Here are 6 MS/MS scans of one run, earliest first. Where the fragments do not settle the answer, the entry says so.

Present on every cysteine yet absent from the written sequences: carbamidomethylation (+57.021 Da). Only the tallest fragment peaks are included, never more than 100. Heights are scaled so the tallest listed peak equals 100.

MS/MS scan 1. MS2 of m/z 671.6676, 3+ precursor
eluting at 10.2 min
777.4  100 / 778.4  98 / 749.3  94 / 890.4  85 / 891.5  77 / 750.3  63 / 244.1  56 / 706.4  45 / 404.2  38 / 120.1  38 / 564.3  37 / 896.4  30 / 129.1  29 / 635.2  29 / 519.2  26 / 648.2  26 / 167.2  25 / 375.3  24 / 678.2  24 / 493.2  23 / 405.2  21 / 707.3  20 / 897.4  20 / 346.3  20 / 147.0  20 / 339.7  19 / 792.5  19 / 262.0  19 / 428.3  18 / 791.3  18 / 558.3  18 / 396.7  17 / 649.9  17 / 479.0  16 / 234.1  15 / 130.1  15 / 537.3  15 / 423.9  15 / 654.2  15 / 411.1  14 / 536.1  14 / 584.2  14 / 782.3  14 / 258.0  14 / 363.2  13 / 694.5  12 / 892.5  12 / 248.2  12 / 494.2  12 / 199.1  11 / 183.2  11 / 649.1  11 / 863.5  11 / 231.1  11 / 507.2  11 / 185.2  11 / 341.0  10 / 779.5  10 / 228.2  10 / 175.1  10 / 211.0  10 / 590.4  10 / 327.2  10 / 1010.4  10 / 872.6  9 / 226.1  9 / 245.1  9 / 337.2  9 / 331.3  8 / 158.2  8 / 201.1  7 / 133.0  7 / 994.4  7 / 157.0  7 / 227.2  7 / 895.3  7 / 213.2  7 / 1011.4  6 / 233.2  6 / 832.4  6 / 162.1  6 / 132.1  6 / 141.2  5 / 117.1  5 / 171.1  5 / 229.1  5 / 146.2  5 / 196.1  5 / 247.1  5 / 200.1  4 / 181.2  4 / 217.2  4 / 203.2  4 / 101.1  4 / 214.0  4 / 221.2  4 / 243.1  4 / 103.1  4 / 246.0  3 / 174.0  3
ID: not identified

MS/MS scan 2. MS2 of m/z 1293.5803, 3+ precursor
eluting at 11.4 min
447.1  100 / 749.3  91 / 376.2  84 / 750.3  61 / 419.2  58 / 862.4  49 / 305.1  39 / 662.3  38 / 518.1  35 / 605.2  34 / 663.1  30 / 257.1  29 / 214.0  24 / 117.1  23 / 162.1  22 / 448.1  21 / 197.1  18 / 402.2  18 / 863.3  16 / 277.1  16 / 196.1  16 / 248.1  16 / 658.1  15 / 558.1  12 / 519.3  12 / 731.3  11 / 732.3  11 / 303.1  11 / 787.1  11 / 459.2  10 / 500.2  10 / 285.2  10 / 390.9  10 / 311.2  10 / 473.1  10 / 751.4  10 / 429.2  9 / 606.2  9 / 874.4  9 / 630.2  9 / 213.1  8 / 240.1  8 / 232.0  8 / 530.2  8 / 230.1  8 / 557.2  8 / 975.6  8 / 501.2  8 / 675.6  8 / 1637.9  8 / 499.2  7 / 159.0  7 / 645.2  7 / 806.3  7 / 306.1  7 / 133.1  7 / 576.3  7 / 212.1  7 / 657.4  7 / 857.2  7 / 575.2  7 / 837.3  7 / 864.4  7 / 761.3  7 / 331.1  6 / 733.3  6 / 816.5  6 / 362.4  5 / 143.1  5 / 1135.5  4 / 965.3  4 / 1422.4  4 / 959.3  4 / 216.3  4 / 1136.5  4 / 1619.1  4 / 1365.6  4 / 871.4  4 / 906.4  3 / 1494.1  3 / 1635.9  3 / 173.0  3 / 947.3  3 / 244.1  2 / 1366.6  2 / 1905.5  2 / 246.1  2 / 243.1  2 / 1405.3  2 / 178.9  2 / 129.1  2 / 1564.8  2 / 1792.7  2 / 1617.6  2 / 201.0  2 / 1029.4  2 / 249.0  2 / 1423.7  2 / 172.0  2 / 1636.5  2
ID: unidentified

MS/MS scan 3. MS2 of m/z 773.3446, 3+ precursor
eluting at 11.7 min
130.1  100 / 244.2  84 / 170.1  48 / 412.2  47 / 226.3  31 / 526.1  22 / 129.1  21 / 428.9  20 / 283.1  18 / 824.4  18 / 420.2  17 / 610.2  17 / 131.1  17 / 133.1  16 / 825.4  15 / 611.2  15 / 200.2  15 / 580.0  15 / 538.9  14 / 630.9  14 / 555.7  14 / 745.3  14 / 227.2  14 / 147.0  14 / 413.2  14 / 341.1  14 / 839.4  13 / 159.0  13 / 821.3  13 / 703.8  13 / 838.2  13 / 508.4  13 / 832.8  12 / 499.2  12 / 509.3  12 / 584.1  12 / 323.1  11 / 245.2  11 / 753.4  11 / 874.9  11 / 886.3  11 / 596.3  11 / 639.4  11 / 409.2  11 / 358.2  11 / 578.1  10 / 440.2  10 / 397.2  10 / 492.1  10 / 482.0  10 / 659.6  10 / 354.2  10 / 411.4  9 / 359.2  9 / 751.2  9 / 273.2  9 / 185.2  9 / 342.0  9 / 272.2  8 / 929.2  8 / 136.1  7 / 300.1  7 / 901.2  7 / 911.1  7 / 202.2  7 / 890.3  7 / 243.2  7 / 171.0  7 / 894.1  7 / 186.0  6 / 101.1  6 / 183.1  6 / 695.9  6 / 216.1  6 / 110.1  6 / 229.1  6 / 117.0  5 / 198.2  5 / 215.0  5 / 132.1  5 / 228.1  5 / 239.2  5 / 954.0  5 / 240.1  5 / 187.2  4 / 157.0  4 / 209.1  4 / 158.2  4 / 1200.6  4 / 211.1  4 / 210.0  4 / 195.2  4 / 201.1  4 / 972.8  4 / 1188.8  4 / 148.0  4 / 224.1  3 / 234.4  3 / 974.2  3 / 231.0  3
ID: no reliable match

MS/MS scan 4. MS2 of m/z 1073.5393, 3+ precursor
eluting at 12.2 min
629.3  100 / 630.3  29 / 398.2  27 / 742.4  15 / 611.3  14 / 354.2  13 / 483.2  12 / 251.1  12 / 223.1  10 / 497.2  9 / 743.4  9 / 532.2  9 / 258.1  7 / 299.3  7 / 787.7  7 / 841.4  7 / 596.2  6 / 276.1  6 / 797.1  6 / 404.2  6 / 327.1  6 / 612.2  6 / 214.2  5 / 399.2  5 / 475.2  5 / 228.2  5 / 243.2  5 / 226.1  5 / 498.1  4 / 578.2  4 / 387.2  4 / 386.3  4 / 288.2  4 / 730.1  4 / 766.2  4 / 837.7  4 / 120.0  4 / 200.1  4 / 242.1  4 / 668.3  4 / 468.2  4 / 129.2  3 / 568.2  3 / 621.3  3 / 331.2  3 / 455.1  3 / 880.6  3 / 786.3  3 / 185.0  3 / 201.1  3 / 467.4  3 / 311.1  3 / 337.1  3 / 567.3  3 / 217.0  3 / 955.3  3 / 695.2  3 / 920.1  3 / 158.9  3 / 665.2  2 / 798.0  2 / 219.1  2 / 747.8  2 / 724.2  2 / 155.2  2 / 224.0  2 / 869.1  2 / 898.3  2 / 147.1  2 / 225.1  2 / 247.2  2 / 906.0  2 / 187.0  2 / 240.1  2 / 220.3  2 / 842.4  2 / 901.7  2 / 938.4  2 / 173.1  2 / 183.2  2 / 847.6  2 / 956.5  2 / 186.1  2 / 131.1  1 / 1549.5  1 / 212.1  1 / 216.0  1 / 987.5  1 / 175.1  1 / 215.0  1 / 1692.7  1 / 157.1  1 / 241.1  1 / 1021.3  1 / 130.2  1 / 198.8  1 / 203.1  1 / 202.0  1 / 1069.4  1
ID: SYFVVVNHSQSQDTVTTGEALNVIPGAQEK
Reliability: very strong
Modifications: none
Molecular formula: C140H220N38O49
Error: +2.2 ppm
Bonds covered: 13 of 29
Annotated peaks: 629.3 y_6; 630.3 y_6 isotope; 398.2 b_3; 742.4 y_7; 611.3 y_6-H2O; 251.1 b_2; 223.1 a_2; 497.2 b_4; 743.4 y_7 isotope; 532.2 y_5; 258.1 y_2-H2O; 841.4 y_8; 596.2 b_5; 276.1 y_2; 404.2 y_3; 612.2 y_6-H2O isotope; 399.2 b_3 isotope; 475.2 y_4; 578.2 b_5-H2O; 387.2 y_3-NH3; 386.3 y_3-H2O; 120.0 imm F; 695.2 b_6; 147.1 y_1; 842.4 y_8 isotope

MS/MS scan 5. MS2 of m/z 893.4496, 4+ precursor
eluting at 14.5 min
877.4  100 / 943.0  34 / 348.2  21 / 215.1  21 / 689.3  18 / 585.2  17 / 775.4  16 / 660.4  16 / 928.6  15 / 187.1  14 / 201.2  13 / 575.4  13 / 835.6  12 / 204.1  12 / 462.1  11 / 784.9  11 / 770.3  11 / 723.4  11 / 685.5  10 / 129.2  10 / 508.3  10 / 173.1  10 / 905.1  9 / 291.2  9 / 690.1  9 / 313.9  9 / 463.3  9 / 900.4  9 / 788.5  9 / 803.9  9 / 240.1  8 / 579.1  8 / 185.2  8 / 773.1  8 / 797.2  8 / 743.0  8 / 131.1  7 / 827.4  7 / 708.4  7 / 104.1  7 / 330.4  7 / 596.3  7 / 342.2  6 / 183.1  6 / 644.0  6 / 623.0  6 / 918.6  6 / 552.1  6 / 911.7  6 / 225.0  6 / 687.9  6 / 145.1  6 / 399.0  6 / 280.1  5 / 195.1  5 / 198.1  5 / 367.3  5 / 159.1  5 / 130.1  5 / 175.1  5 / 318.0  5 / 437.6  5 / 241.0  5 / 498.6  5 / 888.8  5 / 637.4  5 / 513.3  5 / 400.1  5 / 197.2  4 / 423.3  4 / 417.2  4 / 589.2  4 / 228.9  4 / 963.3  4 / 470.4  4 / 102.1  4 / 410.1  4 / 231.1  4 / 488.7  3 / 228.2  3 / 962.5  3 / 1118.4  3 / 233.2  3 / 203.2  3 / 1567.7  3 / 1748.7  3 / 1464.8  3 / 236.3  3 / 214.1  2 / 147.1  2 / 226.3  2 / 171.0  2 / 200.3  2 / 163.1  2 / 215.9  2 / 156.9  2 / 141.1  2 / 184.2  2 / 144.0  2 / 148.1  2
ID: no reliable match

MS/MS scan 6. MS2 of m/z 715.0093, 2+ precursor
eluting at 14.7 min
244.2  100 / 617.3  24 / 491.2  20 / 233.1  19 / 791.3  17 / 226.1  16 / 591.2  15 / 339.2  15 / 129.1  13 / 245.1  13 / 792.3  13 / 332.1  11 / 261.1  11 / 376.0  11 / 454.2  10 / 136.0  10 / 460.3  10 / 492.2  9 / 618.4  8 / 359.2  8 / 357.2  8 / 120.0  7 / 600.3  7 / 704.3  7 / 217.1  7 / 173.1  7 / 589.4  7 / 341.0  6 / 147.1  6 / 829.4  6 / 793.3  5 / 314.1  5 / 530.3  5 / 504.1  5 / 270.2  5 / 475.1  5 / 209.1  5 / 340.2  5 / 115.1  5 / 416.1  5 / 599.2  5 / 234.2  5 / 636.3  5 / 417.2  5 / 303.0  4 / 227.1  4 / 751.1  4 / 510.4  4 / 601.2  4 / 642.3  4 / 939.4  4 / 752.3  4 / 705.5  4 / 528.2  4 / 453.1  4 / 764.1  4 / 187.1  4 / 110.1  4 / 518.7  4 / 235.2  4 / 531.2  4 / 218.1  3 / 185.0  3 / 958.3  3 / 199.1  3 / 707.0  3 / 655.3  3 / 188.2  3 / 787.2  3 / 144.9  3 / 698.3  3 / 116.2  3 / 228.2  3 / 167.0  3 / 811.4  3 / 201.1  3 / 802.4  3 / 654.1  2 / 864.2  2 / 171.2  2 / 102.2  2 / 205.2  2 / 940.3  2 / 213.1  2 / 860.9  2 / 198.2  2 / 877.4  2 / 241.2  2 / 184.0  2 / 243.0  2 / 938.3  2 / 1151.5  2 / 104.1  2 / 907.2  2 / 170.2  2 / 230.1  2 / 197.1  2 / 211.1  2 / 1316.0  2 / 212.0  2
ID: unknown

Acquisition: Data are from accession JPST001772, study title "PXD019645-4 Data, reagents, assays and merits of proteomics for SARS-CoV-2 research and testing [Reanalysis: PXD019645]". Protein digestion was performed with trypsin. The mass spectrometer was Orbitrap Fusion Lumos. Fragment masses are of low resolution, good to about 0.5 m/z.